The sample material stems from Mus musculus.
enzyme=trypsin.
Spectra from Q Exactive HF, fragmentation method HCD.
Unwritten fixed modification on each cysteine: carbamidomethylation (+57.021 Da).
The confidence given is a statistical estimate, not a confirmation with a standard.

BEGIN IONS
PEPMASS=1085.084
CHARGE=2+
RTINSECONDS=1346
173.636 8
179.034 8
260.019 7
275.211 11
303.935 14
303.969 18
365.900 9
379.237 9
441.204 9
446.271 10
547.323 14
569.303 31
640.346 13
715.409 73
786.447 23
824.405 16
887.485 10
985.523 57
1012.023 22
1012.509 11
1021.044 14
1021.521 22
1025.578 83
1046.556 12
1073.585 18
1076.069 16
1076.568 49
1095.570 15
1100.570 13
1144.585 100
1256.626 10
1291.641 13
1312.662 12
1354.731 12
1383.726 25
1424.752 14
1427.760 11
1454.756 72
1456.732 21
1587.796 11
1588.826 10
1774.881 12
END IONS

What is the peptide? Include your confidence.
AKPVWYAGRDPAAAPATGNKK
Posterior probability: 99%

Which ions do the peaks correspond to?
275.211: y2, 446.271: y4, 547.323: y5, 715.409: y7, 786.447: y8, 1025.578: y11, 1424.752: y15, 1587.796: y16, 985.523: y19++, 1144.585: b10, 1312.662: b12, 1383.726: b13, 1454.756: b14, 1012.023: b20++, 640.346: y13-NH3++, 379.237: b4-NH3, 1076.069: prec-H2O++, 1076.568: prec-NH3++, 569.303: int PATGNK

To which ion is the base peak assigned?
The ion at m/z 1144.585 is b10, corresponding to the first 10 residues (AKPVWYAGRD), charge 1+.

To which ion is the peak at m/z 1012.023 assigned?
The peak at m/z 1012.023 is the ion b20++, which here means the first 20 residues (AKPVWYAGRDPAAAPATGNK), charge 2+.

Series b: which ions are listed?
b10, b12, b13, b14 and b20.

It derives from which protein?
2-oxoglutarate dehydrogenase complex component E1 (Ogdh, Q60597), residues 980 to 1000.